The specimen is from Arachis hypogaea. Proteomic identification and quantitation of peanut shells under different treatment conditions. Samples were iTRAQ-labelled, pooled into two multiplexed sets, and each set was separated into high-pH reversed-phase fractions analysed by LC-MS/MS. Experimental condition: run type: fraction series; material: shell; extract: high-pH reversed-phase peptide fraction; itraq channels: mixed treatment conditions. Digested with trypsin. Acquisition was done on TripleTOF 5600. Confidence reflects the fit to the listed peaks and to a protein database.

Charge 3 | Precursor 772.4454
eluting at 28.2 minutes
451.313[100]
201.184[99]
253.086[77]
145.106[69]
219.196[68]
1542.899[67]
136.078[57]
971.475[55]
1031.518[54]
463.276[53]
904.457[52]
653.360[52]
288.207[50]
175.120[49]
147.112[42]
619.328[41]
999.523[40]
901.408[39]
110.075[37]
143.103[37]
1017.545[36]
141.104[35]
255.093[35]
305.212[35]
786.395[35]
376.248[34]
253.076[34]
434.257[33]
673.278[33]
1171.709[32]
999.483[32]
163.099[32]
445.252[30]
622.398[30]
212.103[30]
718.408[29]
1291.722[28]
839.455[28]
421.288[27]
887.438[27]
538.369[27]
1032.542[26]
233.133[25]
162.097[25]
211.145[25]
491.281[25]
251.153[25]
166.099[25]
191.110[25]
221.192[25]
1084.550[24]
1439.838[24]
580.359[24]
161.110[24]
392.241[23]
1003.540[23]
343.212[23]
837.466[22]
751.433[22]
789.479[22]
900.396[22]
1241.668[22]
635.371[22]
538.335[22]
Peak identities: 305.212 (whole tag); 392.241 (b1); 451.313 (y1); 463.276 (b2); 1031.518 (b7); 1171.709 (y9); 1241.668 (b9)
Best match: [+304.2054]-SAPVNEEIPPLLEGGGK[+304.2054] - 0.90
Mods: an iTRAQ 8-plex tag on the N-terminus and an iTRAQ 8-plex tag on K17 | Molecular formula: C89[13C]14H171N25[15N]2O32 | Calculated monoisotopic mass: 2314.2994 Da | Mass error: +6.5 ppm | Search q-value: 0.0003